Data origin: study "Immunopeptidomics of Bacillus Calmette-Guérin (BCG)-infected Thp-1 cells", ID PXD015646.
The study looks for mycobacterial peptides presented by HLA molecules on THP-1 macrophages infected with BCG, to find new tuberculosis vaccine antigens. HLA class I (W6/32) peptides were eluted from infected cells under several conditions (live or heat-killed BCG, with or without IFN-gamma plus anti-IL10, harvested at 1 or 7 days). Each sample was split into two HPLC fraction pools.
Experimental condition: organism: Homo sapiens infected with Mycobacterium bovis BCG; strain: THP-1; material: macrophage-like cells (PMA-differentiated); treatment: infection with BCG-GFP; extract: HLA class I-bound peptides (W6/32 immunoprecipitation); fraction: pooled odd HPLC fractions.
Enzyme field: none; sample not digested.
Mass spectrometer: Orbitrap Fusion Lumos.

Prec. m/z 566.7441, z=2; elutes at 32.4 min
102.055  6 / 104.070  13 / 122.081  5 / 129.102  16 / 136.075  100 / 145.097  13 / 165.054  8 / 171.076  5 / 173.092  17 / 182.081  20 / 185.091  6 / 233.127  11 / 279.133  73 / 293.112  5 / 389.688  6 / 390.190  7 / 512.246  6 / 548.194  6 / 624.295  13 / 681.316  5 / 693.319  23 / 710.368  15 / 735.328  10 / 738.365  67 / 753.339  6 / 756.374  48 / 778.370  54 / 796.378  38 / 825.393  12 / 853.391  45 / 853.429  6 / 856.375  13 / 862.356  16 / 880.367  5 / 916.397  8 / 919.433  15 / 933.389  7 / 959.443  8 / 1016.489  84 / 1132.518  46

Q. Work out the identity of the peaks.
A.
182.081,y1 +Y
624.295,y5
753.339,y6 +E
916.397,y7 +Y
880.367,b7
735.328,y6-H2O
862.356,b7-H2O
933.389,b8-H2O
102.055,a1
136.075,Y immonium

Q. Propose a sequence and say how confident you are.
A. ESYENKEAY
How sure: 99%

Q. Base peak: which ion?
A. The ion observed at m/z 136.075 is Y immonium. It represents the immonium ion of tyrosine.

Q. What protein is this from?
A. Protein Niban 1 (NIBAN1, Q9BZQ8, Homo sapiens), residues 100 to 108.

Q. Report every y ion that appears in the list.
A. y1, y5, y6 and y7.